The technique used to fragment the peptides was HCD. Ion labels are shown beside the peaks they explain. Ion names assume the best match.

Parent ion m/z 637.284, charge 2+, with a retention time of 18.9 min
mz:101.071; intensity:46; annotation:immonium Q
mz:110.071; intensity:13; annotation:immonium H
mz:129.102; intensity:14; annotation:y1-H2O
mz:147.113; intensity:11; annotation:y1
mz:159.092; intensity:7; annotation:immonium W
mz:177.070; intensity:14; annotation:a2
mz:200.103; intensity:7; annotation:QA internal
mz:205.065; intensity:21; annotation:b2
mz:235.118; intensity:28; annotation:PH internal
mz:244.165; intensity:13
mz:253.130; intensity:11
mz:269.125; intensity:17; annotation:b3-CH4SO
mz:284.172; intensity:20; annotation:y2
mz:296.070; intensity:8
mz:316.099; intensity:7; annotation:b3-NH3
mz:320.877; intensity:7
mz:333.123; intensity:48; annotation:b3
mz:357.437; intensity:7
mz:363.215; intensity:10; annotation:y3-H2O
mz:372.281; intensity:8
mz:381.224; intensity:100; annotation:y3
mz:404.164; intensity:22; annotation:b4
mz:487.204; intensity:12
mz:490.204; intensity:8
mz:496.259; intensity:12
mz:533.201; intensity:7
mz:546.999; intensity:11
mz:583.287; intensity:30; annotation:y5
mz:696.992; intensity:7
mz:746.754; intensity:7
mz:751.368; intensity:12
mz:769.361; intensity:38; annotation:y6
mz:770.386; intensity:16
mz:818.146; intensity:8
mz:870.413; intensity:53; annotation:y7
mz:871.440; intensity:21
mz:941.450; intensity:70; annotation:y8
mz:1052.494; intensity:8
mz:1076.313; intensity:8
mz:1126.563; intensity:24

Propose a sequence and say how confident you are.
1. M[+15.9949]GQATWSDPHK | firm

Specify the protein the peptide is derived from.
L-xylulose reductase (DCXR, Q7Z4W1), residues 186 to 196.